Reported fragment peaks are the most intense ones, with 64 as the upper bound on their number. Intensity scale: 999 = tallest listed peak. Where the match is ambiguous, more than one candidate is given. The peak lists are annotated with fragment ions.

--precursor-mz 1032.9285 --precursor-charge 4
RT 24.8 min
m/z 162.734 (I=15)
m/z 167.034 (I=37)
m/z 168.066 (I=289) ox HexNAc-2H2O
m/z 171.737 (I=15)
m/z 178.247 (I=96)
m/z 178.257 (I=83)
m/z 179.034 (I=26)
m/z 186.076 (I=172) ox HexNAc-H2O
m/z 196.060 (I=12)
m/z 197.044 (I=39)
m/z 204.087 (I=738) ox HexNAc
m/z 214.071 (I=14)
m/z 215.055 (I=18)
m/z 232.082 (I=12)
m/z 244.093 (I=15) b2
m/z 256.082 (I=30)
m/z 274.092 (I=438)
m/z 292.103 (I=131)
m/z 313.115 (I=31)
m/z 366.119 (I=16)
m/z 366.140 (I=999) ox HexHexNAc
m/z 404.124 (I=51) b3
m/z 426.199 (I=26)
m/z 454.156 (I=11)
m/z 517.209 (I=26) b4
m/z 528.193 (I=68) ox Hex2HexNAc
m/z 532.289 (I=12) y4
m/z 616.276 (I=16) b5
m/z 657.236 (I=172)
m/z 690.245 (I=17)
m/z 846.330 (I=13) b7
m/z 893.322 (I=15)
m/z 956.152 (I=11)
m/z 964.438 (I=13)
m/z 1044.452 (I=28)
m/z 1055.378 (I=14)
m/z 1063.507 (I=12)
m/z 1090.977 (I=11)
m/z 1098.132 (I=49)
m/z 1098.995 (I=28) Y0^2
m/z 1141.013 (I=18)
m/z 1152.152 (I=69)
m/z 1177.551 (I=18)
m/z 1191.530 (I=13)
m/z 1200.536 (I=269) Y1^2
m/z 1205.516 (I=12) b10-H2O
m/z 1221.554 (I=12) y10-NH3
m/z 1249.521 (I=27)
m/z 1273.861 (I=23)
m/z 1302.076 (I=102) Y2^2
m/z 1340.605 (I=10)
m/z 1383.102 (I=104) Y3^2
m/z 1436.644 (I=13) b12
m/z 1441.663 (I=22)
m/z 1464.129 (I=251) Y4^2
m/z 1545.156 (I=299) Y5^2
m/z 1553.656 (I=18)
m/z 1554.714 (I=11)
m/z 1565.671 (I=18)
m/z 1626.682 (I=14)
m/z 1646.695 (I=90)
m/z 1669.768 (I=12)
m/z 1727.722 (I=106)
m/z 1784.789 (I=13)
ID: DQC[Carbamidomethyl]IVDDITYNVNDTFHK plus an N-glycan near 1931 Da; its composition is open, taking the precursor as the M+1 isotope peak [probable]
Observed mass: 4127.685 Da

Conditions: Biological source: Homo sapiens. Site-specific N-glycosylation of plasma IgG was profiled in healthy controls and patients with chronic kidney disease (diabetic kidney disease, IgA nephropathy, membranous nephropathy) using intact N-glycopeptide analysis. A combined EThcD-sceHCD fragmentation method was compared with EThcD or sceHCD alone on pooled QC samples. Digestion was done with trypsin. The instrument in this experiment was Orbitrap Fusion Lumos; ions were fragmented by HCD.